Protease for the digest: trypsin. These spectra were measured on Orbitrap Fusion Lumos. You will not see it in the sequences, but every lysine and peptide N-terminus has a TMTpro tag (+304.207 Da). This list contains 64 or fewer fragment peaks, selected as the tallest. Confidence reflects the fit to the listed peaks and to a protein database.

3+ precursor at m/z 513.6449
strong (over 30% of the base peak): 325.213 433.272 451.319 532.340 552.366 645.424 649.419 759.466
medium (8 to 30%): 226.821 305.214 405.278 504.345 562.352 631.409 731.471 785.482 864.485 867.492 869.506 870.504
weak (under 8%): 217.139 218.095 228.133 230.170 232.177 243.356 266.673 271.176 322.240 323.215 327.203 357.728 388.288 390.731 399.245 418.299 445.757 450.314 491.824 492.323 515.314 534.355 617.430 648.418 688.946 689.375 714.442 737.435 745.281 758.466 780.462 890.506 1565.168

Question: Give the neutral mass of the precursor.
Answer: Evaluating 3 × (m/z − 1.00728) gives 1537.913 Da.

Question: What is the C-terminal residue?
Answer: Lysine [K].

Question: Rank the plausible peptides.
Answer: QVLNMPTK (almost certain)

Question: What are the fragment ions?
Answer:
451.319,y1
552.366,y2
649.419,y3
325.213,y3 2+
780.462,y4
390.731,y4 2+
433.272,b1
532.340,b2
645.424,b3
759.466,b4
890.506,b5
534.355,y2-H2O
631.409,y3-H2O
515.314,b2-NH3
405.278,a1
504.345,a2
617.430,a3
731.471,a4
228.133,internal-LN
327.203,internal-VLN
305.214,tag ion